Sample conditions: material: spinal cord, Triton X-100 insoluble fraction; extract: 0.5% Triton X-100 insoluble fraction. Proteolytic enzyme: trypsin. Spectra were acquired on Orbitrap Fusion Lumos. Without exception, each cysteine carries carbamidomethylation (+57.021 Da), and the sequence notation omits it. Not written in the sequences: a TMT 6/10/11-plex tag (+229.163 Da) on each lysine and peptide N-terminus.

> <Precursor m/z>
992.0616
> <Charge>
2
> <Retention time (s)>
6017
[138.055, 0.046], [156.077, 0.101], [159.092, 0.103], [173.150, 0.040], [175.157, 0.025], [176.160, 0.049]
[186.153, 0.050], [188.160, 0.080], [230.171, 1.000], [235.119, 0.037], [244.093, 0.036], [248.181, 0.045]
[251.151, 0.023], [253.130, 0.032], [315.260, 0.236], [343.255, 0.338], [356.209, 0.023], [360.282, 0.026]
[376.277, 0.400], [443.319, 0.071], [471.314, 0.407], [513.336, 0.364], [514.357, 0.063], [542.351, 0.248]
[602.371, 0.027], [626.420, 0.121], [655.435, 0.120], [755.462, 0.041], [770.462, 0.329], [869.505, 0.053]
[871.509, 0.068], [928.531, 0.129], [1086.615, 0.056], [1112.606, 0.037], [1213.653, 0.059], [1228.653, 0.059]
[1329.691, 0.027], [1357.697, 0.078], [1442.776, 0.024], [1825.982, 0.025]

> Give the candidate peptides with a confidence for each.
* LQALDTGWNELHK, probability 99%

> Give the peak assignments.
159.092 -> immonium W, 230.171 -> whole tag, 244.093 -> internal NE, 251.151 -> internal LH, 315.260 -> a1, 343.255 -> b1, 376.277 -> y1, 443.319 -> a2, 471.314 -> b2, 513.336 -> y2, 514.357 -> a3, 542.351 -> b3, 626.420 -> y3, 655.435 -> b4, 755.462 -> y4, 770.462 -> b5, 869.505 -> y5, 871.509 -> b6, 928.531 -> b7, 1112.606 -> y7, 1213.653 -> y8, 1228.653 -> b9, 1357.697 -> b10